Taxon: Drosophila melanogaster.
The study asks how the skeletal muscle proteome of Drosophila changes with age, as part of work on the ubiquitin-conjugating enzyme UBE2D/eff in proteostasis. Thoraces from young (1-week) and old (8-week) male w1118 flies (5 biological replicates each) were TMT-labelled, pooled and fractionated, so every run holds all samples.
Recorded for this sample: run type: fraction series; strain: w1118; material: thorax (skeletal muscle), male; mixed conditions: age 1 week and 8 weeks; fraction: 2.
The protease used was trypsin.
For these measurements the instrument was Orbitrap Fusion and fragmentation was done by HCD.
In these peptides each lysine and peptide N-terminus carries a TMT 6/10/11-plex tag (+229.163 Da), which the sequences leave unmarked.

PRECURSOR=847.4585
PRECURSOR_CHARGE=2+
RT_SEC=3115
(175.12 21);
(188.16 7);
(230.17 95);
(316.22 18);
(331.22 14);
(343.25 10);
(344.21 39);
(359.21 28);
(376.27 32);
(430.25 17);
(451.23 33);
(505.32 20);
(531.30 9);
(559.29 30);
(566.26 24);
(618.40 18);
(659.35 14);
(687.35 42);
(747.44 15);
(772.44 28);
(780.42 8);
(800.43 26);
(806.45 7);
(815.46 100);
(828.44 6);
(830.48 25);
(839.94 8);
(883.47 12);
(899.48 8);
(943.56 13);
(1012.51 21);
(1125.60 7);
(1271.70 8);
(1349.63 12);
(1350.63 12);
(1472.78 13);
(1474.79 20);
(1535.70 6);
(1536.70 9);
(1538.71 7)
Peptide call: EAEQLM[+15.9949]EIEK
P(correct): 99%
Modifications: oxidation on M6; Theoretical neutral mass: 1692.9010 Da; Precursor mass error: +0.9 ppm; Cleavages seen: 9 of 9; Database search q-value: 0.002; Neutral mass: 1692.902 Da; Residues whose order the peaks leave open: none
Annotation:
mz,ion
815.46,p-CH4SO^2
230.17,cleaved tag
687.35,b4
376.27,y1
559.29,b3
359.21,b1
772.44,a5
800.43,b5
830.48,y5-CH4SO
1012.51,b7-CH4SO
505.32,y2
618.40,y3
430.25,b2
747.44,y4
331.22,a1
659.35,y9-H2O^2
943.56,y6-CH4SO
883.47,b6-CH4SO
531.30,a3
1271.70,y9-CH4SO
1125.60,b8-CH4SO
Apparently also in the isolation window: NPTNTAALDDFER, charge 2, m/z 846.92; its peaks: y1 175.12, y3 451.23, y4 566.26, b6 828.44, b7 899.48, y12 1349.63